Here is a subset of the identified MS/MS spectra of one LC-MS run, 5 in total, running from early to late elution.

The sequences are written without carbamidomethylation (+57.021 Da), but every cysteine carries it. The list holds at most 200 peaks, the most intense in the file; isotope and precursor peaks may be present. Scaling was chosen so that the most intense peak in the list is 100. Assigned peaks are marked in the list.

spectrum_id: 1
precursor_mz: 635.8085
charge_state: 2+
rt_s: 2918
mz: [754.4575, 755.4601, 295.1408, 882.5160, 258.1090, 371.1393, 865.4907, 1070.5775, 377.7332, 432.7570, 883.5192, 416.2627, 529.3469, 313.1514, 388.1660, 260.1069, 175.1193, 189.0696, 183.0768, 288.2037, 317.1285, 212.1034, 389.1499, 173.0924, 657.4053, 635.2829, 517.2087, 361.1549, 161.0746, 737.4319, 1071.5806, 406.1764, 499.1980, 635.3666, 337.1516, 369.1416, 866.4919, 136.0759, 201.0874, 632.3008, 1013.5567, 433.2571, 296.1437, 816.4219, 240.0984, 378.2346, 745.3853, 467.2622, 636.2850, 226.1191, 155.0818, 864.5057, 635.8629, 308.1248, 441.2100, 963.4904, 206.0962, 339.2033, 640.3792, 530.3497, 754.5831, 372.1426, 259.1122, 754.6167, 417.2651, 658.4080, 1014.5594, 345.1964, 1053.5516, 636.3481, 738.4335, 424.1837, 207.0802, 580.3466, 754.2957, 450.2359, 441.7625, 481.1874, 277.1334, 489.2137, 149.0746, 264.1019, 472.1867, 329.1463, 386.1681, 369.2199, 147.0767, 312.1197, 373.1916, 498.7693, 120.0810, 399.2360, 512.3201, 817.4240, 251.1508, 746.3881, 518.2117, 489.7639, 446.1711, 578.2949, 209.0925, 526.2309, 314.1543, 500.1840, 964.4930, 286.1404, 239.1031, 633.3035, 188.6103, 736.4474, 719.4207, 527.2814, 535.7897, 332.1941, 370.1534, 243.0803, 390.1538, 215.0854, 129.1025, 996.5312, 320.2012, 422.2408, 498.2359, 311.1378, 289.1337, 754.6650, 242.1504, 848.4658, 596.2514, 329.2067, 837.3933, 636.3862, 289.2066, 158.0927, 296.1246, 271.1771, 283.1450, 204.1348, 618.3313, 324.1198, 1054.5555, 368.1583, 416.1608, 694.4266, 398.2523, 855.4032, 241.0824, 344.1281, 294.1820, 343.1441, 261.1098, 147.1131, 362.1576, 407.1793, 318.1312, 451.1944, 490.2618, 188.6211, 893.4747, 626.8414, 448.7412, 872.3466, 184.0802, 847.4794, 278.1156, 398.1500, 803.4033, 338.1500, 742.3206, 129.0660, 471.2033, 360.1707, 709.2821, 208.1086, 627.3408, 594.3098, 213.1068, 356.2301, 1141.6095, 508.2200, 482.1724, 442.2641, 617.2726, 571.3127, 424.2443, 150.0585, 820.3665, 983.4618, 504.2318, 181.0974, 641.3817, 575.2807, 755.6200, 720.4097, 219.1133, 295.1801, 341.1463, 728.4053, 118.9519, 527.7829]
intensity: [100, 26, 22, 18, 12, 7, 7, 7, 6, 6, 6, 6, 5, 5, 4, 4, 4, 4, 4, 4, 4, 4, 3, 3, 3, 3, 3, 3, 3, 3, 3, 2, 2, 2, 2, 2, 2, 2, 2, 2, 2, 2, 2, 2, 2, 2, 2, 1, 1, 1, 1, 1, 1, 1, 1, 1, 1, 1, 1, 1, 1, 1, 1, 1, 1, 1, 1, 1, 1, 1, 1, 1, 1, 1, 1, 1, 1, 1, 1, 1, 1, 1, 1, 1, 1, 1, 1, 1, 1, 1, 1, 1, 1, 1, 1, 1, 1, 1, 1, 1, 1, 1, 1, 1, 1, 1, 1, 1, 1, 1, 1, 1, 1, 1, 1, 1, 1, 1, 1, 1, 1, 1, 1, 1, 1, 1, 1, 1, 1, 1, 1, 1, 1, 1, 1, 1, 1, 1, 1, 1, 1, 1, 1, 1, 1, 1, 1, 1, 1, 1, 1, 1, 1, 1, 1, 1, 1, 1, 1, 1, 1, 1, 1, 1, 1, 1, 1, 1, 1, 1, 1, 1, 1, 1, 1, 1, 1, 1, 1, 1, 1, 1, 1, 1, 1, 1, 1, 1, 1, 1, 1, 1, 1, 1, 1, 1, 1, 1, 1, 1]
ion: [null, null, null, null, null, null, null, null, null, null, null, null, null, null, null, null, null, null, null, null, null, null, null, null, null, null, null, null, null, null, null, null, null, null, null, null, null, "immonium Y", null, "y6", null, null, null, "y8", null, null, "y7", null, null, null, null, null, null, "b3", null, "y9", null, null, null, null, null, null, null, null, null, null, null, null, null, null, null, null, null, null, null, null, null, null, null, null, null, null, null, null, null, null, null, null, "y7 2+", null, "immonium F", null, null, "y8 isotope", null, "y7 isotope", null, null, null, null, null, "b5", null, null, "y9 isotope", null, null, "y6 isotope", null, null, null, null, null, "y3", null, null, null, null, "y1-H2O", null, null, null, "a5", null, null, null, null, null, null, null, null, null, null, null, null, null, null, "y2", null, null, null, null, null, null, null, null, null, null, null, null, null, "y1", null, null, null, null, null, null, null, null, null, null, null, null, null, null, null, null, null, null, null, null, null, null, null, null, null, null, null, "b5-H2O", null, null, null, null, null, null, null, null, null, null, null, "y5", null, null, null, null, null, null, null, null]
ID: SGYFALGNEQGK
How sure: 0.90
PTMs: none | Monoisotopic mass: 1269.5990 Da | Error: +2.7 ppm
Further peaks fit a co-eluting peptide: EAGMQPQLQIR/2 at m/z 635.83, with 175.1193: y1; 201.0874: b2; 258.1090: b3; 288.2037: y2; 389.1499: b4; 416.2627: y3; 517.2087: b5; 529.3469: y4; 657.4053: y5; 742.3206: b7; 754.4575: y6; 855.4032: b8; 882.5160: y7; 983.4618: b9; 1013.5567: y8; 1070.5775: y9; 1141.6095: y10

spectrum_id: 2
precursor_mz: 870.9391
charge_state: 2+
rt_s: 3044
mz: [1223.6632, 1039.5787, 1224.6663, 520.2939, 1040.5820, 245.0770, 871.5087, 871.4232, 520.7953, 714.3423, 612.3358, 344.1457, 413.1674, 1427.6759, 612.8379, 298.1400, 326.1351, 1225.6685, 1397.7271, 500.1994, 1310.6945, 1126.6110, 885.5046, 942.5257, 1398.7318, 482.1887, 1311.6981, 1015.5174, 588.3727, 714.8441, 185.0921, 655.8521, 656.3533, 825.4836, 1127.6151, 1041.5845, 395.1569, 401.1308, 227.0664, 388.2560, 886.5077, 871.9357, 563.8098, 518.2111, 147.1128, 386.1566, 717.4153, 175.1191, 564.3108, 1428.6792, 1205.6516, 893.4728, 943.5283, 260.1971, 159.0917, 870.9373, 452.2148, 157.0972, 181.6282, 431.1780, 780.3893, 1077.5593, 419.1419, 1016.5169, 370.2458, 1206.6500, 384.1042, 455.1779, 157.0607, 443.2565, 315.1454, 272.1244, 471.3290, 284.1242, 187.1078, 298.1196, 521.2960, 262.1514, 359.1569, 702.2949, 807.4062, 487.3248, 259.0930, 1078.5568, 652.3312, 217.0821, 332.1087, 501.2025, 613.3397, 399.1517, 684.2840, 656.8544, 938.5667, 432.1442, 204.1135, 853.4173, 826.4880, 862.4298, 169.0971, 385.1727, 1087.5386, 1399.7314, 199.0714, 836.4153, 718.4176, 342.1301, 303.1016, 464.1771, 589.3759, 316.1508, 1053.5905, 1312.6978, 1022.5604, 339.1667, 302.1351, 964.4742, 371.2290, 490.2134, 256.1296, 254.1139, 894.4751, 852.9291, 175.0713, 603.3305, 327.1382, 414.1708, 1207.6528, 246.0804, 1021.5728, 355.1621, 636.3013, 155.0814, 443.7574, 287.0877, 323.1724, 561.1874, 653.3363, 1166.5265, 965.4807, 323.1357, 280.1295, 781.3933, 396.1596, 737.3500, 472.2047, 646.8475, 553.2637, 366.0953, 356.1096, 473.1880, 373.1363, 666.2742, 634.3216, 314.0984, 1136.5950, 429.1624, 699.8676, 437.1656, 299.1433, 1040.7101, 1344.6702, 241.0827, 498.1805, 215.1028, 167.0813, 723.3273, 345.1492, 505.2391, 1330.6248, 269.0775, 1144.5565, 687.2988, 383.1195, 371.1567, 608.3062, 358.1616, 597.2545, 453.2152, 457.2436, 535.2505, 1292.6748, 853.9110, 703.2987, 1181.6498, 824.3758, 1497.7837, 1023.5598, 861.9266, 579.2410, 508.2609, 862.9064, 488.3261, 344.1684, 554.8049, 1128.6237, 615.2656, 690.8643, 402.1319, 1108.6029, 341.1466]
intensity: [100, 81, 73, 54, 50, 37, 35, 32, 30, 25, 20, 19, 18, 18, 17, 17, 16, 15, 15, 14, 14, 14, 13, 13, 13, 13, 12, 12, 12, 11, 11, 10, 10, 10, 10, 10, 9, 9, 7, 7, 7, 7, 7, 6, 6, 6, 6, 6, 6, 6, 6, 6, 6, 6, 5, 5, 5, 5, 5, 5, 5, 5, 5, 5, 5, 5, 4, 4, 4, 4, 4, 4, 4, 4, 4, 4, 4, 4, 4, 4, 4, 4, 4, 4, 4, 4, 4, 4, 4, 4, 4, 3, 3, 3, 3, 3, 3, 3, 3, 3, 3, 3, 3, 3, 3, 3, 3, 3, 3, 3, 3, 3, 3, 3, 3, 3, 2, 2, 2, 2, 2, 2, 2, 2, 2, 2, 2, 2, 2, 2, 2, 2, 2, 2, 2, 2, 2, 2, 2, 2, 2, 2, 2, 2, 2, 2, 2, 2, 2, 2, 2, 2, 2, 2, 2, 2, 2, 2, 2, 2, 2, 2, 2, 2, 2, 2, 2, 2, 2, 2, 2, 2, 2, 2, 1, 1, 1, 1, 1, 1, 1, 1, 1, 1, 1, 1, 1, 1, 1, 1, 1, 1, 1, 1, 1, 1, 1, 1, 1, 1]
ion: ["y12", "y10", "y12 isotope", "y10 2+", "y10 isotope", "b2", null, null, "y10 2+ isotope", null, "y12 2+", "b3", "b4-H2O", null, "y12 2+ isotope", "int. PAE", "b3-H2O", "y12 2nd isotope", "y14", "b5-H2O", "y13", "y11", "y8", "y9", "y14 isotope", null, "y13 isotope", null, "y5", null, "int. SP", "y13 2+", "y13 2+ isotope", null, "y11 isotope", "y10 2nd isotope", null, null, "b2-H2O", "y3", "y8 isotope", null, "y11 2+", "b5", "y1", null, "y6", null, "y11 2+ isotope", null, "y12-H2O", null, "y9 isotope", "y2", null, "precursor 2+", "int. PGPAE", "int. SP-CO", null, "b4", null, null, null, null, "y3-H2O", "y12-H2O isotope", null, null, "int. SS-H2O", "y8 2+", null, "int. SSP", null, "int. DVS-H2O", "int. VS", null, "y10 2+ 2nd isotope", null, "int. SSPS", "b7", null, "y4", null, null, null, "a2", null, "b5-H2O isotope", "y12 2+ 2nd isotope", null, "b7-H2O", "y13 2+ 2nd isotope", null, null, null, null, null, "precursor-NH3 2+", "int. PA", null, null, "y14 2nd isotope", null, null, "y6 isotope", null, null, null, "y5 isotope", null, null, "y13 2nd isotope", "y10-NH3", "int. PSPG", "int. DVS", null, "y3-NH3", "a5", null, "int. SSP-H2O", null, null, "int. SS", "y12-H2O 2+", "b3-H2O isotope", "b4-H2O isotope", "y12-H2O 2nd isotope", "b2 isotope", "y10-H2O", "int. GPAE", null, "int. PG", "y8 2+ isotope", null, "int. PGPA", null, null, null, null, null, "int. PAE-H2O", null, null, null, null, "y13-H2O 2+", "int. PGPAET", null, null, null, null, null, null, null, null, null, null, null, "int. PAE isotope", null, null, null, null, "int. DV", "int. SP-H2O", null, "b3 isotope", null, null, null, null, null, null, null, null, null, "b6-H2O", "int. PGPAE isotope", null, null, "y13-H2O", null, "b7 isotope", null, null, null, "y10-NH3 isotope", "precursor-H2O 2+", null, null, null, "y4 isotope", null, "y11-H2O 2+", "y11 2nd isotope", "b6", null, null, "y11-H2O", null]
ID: EDVSSPSPGPAETVQLK
How sure: 0.99
PTMs: none | Monoisotopic mass: 1739.8578 Da | Error: +3.4 ppm
Further peaks fit a co-eluting peptide: WQPGEEPAGSVVQDSR/2 at m/z 871.41, with 175.1191: y1; 262.1514: y2; 315.1454: b2; 505.2391: y4; 1015.5174: y10; 1144.5565: y11; 1330.6248: y13; 1427.6759: y14

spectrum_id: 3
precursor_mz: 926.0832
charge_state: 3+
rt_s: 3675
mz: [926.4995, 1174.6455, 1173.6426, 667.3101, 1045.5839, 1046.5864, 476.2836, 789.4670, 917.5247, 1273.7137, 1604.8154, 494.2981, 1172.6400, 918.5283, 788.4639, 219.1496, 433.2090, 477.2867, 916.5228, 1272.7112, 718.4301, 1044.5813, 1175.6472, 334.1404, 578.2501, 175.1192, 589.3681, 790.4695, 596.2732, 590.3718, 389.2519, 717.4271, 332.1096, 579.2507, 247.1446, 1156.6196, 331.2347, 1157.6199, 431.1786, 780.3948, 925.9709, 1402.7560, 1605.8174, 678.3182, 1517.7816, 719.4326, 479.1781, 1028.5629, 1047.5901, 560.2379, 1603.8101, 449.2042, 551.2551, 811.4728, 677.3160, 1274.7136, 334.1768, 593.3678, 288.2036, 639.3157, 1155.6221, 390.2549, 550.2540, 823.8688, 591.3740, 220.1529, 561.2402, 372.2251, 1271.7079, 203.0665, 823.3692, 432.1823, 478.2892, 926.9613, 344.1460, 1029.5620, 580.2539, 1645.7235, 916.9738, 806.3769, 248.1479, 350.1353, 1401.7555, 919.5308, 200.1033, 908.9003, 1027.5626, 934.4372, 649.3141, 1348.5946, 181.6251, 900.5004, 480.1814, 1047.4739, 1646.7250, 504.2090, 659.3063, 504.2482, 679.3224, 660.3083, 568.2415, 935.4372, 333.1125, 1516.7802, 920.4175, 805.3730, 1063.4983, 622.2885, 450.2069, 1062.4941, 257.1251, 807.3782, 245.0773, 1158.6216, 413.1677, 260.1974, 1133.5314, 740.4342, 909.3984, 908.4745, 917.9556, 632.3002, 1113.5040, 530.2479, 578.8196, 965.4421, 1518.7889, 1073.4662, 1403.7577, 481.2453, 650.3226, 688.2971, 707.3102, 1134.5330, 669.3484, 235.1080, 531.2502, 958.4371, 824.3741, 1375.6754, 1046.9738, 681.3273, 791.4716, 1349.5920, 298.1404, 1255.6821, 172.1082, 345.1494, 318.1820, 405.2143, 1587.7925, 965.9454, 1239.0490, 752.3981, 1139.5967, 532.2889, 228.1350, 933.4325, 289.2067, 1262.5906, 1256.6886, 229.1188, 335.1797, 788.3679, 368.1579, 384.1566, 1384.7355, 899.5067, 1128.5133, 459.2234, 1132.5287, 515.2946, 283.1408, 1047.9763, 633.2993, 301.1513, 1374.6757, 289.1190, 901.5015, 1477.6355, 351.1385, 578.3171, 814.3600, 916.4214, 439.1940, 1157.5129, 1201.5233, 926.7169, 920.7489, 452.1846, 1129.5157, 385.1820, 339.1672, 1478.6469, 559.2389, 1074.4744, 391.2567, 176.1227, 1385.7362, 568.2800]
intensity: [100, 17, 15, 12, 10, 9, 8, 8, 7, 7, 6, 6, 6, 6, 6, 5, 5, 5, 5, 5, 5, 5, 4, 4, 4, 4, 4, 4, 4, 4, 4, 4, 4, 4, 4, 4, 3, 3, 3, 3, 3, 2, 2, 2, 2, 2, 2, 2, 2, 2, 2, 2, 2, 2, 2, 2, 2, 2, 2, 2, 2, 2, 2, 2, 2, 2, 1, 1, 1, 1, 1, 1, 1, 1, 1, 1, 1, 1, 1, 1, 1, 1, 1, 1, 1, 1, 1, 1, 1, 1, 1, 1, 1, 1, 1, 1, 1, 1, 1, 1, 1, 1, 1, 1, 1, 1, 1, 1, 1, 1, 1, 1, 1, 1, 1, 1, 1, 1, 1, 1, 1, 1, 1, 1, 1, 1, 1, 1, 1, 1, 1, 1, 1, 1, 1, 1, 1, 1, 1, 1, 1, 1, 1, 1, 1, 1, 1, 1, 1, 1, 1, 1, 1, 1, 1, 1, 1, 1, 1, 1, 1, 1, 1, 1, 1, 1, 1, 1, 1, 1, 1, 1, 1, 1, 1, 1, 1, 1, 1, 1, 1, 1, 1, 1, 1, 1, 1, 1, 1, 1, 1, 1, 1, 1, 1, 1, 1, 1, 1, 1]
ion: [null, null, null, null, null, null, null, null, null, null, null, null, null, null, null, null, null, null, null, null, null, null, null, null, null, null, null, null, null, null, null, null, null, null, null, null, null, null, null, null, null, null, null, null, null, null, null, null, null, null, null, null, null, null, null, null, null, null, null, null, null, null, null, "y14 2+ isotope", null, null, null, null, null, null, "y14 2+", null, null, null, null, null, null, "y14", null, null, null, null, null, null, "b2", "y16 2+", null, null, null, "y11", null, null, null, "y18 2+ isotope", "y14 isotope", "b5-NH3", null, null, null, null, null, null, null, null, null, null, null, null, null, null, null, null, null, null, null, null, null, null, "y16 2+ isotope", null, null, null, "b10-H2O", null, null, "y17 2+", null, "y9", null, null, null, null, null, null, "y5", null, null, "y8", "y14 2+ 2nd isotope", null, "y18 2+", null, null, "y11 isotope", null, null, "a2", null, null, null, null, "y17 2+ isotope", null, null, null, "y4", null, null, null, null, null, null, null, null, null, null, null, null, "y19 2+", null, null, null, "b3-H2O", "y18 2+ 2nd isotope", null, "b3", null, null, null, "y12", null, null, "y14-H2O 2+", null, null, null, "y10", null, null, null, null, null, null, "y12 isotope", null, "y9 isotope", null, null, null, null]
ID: QATYGYYLGNPAEFQDSSDHHTFK
How sure: 0.90
PTMs: none | Monoisotopic mass: 2775.2201 Da | Error: +2.8 ppm
Further peaks fit a co-eluting peptide: VFSDEVQQQAQLSTIR/2 at m/z 924.98, with 175.1192: y1; 247.1446: b2; 288.2036: y2; 334.1768: b3; 389.2519: y3; 449.2042: b4; 476.2836: y4; 578.2501: b5; 589.3681: y5; 677.3160: b6; 717.4271: y6; 788.4639: y7; 805.3730: b7; 916.5228: y8; 933.4325: b8; 1044.5813: y9; 1132.5287: b10; 1172.6400: y10; 1271.7079: y11

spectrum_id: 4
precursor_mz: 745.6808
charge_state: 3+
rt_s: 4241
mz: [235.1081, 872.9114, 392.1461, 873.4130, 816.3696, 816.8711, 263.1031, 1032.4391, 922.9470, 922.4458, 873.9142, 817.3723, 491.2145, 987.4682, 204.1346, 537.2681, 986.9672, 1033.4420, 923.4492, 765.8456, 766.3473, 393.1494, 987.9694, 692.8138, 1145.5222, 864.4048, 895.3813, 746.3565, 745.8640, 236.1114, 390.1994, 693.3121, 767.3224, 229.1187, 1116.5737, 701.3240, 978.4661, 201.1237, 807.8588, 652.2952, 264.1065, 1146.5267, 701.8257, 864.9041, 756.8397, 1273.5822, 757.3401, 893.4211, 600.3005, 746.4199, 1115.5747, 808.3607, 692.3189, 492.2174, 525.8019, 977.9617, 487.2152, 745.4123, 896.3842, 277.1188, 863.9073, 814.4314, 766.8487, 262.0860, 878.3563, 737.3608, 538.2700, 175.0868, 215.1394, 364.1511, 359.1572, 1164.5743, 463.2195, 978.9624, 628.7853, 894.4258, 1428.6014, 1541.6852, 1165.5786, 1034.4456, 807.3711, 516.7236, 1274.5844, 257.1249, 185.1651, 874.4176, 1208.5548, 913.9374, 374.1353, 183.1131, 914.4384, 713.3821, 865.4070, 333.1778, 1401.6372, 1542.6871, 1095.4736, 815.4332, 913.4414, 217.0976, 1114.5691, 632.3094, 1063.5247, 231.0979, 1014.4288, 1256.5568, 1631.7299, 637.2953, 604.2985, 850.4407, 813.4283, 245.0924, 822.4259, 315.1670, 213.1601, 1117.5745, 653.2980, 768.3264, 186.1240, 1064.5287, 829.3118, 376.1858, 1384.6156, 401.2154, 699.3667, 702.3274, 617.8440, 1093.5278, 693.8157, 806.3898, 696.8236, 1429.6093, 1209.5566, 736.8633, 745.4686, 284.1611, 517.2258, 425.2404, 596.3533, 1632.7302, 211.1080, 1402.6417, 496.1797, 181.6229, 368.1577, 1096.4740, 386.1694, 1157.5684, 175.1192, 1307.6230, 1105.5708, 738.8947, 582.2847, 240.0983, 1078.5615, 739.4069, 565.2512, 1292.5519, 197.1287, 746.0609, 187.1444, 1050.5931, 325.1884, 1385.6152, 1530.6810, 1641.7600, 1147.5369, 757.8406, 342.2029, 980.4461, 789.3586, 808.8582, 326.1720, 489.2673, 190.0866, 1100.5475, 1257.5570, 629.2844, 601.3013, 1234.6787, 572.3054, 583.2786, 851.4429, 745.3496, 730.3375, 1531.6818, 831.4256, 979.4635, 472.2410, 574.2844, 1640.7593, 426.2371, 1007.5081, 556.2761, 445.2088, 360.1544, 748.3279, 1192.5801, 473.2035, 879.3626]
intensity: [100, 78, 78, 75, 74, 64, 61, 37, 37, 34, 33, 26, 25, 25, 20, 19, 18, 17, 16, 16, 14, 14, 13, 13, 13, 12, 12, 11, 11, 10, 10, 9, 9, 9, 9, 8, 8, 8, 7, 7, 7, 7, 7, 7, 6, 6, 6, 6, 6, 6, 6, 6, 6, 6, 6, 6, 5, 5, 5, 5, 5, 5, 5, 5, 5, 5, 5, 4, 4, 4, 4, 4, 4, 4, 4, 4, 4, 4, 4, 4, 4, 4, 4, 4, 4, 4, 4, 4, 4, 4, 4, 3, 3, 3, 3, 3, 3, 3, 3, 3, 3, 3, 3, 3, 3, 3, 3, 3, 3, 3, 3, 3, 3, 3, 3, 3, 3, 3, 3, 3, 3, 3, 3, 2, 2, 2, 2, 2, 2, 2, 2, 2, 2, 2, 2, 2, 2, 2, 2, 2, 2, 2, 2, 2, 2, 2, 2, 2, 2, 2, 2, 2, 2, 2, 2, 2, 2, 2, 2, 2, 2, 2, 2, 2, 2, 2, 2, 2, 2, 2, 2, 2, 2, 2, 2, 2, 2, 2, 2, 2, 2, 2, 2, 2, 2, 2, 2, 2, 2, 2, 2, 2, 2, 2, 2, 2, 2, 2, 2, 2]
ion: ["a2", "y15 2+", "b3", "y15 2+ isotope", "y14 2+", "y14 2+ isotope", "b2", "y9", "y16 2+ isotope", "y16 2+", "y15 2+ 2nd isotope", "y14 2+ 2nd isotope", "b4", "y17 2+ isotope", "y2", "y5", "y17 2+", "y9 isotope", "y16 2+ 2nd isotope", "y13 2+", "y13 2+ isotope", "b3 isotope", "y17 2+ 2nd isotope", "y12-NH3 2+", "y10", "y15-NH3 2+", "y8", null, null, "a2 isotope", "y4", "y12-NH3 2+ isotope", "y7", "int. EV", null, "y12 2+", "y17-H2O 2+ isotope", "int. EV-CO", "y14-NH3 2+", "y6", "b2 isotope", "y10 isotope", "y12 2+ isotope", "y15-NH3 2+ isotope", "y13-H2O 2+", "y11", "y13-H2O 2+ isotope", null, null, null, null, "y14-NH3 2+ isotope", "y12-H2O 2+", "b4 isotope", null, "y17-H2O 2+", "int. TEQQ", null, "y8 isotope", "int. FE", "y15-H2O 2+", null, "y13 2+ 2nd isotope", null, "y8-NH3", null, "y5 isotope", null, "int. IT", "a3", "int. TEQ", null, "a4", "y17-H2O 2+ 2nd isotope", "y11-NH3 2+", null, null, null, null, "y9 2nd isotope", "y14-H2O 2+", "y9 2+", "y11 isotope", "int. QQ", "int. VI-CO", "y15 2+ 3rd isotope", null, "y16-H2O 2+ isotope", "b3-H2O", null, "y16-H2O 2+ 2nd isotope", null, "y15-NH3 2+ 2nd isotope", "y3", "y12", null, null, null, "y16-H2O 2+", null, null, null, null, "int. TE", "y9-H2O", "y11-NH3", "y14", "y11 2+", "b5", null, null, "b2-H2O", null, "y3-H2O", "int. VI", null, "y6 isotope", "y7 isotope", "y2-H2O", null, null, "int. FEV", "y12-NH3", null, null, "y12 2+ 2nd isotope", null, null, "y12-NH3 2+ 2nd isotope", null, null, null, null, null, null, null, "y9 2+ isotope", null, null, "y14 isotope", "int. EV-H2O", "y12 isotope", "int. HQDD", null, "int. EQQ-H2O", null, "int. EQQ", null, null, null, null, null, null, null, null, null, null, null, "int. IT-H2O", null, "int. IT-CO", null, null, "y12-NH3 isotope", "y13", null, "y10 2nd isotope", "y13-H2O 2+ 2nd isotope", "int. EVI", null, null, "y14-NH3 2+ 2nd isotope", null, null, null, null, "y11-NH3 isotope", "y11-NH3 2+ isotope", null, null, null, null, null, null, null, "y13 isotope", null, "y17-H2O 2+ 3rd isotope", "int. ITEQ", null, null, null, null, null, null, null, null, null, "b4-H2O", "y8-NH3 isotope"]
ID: DFEVITEQQIHQDDFGEGK
How sure: 0.99
PTMs: none | Monoisotopic mass: 2234.0128 Da | Error: +3.5 ppm

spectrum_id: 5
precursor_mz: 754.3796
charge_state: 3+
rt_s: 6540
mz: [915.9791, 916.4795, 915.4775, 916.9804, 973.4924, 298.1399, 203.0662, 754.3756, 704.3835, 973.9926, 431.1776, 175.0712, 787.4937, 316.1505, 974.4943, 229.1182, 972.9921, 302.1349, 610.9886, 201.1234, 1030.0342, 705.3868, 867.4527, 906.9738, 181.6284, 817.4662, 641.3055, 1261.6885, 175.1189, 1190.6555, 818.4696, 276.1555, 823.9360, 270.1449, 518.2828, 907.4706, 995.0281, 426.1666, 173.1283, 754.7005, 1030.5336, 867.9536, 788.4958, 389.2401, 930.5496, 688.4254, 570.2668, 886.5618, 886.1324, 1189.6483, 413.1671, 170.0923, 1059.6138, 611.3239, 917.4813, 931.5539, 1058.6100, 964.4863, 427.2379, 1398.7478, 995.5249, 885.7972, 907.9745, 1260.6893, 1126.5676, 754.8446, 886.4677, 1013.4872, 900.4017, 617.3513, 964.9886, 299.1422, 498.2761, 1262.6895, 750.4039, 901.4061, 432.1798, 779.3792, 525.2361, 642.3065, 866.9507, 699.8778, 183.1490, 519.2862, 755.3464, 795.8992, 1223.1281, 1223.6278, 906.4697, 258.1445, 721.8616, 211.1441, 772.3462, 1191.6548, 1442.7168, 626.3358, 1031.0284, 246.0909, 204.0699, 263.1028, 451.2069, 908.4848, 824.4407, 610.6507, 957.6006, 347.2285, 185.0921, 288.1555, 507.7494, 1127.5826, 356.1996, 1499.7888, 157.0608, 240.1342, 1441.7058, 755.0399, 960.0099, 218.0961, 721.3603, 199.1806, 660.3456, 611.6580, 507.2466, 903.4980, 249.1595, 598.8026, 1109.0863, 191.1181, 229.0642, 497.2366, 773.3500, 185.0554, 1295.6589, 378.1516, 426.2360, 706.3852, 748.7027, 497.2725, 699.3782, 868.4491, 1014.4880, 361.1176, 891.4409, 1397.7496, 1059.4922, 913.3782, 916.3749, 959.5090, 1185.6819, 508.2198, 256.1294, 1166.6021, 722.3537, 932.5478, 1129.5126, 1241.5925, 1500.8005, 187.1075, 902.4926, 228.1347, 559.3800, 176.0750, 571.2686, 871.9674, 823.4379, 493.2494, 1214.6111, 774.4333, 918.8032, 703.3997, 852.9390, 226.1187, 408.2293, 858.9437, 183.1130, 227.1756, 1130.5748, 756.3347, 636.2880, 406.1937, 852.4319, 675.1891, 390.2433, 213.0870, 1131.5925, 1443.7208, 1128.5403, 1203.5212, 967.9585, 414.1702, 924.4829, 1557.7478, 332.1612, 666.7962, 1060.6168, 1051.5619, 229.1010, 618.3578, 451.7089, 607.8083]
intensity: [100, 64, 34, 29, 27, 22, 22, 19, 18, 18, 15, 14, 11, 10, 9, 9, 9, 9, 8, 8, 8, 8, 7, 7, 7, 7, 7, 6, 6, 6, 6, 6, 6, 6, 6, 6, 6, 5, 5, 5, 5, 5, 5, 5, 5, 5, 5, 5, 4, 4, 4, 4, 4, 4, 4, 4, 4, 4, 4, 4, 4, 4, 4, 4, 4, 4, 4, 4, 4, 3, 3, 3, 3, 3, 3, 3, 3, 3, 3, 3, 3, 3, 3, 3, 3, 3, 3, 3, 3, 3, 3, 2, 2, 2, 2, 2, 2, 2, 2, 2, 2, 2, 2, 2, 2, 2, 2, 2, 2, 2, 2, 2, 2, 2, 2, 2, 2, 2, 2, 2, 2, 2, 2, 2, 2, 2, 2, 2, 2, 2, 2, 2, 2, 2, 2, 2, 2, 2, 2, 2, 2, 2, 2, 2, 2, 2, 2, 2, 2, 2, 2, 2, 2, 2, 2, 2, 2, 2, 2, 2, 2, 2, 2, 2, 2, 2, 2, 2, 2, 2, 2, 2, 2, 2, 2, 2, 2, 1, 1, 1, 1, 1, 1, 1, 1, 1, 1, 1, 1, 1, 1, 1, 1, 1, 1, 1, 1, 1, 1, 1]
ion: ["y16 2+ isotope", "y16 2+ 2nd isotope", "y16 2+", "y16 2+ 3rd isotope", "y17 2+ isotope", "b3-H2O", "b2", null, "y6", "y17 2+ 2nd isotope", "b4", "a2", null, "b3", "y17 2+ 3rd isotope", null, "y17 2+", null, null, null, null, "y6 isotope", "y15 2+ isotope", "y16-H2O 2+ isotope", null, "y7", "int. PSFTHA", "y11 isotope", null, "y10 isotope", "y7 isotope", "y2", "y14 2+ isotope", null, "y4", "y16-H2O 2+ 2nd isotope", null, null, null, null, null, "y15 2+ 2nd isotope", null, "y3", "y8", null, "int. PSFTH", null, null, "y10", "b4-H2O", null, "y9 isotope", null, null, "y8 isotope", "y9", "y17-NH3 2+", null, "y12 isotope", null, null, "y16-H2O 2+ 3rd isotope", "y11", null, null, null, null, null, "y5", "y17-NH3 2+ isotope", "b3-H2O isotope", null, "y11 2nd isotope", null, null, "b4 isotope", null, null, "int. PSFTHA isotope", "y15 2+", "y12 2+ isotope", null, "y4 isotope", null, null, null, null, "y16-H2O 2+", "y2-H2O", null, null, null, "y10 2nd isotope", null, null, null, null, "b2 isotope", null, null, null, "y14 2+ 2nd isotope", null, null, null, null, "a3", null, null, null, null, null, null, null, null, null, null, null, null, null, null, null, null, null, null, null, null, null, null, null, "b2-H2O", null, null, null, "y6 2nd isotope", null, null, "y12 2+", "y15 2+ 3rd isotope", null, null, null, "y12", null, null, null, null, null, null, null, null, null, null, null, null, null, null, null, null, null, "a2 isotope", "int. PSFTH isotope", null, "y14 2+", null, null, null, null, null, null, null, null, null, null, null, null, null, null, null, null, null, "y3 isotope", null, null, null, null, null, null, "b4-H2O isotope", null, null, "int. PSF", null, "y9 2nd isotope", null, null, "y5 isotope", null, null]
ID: DSLDPSFTHAMQLLSVEIEK as its M+1 isotope
How sure: 0.90
PTMs: none | Monoisotopic mass: 2259.1093 Da

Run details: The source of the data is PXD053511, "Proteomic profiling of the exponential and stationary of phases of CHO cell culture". Biological source: Cricetulus griseus. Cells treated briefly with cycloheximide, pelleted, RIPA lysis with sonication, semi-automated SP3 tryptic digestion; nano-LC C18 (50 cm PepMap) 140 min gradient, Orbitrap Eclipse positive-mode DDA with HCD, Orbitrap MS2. Conditions of this sample: strain: CHO-K1GS (non-antibody producing); material: cell pellet; medium: CD FortiCHO with 4 mM L-glutamine; treatment: cycloheximide before harvest; dose: 100 µg/ml for 5 min; time: 96 h (exponential phase). The enzyme used for digestion was trypsin. Measured on Orbitrap Eclipse (HCD).